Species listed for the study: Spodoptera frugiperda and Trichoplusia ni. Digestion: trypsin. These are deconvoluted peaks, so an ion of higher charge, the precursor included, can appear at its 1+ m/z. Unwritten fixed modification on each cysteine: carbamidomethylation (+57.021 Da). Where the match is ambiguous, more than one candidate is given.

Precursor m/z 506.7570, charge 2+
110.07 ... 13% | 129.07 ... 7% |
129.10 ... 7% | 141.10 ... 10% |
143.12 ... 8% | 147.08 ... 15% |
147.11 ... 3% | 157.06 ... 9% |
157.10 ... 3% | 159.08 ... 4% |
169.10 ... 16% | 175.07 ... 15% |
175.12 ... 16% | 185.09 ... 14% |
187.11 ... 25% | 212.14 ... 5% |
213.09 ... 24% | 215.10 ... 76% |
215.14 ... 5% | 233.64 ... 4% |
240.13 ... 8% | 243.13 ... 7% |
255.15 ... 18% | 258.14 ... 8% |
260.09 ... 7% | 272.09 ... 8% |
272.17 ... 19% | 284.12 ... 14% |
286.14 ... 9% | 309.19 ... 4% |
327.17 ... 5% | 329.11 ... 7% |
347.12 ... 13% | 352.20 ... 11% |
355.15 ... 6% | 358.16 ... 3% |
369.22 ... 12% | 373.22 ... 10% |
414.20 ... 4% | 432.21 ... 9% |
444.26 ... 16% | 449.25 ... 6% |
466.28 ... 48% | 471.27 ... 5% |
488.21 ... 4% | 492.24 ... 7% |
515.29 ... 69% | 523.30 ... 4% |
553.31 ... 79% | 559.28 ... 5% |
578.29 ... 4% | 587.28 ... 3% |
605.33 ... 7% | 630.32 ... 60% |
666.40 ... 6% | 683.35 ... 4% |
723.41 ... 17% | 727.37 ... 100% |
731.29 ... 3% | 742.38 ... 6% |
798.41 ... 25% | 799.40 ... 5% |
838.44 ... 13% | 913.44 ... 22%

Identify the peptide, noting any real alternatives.
* VDAPDAATPR (high, 99%)

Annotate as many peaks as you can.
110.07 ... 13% unknown | 129.07 ... 7% unknown |
129.10 ... 7% unknown | 141.10 ... 10% AP-28 internal |
143.12 ... 8% unknown | 147.08 ... 15% unknown |
147.11 ... 3% unknown | 157.06 ... 9% unknown |
157.10 ... 3% unknown | 159.08 ... 4% unknown |
169.10 ... 16% AP internal | 175.07 ... 15% unknown |
175.12 ... 16% y1 | 185.09 ... 14% PD-28 internal |
187.11 ... 25% a2 | 212.14 ... 5% unknown |
213.09 ... 24% PD internal | 215.10 ... 76% b2 |
215.14 ... 5% unknown | 233.64 ... 4% unknown |
240.13 ... 8% unknown | 243.13 ... 7% unknown |
255.15 ... 18% y2-17 | 258.14 ... 8% a3 |
260.09 ... 7% unknown | 272.09 ... 8% unknown |
272.17 ... 19% y2 | 284.12 ... 14% DAP internal |
286.14 ... 9% b3 | 309.19 ... 4% unknown |
327.17 ... 5% unknown | 329.11 ... 7% unknown |
347.12 ... 13% unknown | 352.20 ... 11% unknown |
355.15 ... 6% unknown | 358.16 ... 3% unknown |
369.22 ... 12% unknown | 373.22 ... 10% y3 |
414.20 ... 4% unknown | 432.21 ... 9% unknown |
444.26 ... 16% y4 | 449.25 ... 6% unknown |
466.28 ... 48% unknown | 471.27 ... 5% unknown |
488.21 ... 4% unknown | 492.24 ... 7% unknown |
515.29 ... 69% y5 | 523.30 ... 4% unknown |
553.31 ... 79% unknown | 559.28 ... 5% unknown |
578.29 ... 4% unknown | 587.28 ... 3% unknown |
605.33 ... 7% unknown | 630.32 ... 60% y6 |
666.40 ... 6% unknown | 683.35 ... 4% unknown |
723.41 ... 17% unknown | 727.37 ... 100% y7 |
731.29 ... 3% unknown | 742.38 ... 6% unknown |
798.41 ... 25% y8 | 799.40 ... 5% unknown |
838.44 ... 13% unknown | 913.44 ... 22% y9
Probably mixed in: SSDGISPPPR, 2+, precursor 506.76. Ions: b2 at 175.07, b4 at 347.12, y3 at 369.22, y4 at 466.28, y5 at 553.31, y6 at 666.40, y7 at 723.41, y8 at 838.44